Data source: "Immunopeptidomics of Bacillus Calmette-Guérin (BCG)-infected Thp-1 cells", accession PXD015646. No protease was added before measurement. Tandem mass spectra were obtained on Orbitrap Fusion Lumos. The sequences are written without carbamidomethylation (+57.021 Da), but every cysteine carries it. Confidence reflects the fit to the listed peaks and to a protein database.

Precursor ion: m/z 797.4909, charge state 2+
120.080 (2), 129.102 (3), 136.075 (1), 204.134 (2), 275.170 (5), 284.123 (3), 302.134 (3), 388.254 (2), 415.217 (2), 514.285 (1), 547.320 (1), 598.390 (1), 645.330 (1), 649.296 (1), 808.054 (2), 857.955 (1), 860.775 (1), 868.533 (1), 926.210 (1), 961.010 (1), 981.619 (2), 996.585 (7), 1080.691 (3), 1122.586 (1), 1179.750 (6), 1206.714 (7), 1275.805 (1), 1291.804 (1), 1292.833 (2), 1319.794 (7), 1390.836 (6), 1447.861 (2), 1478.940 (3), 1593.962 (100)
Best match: DSVIVVLRNPLIAGK (confident, 99%)
Modified residues: none
Matched intensity: 93%
Order taken from the database: S2-V3, R8-N9
What each peak is: {"parent": 1593.962, "b(12)": 1319.794, "b(11)": 1206.714, "b(9)": 996.585, "b(13)": 1390.836, "y(11)": 1179.750, "y(3)": 275.170, "y(10)": 1080.691, "y(14)": 1478.940, "y(1)-18": 129.102, "b(3)": 302.134, "b(3)-18": 284.123, "y(9)": 981.619, "b(4)": 415.217, "y(2)": 204.134, "y(12)": 1292.833, "y(4)": 388.254, "b(14)": 1447.861, "a(12)": 1291.804, "y(8)": 868.533, "b(5)": 514.285, "b(10)(2+)": 547.320, "y(12)-17": 1275.805, "y(6)": 598.390}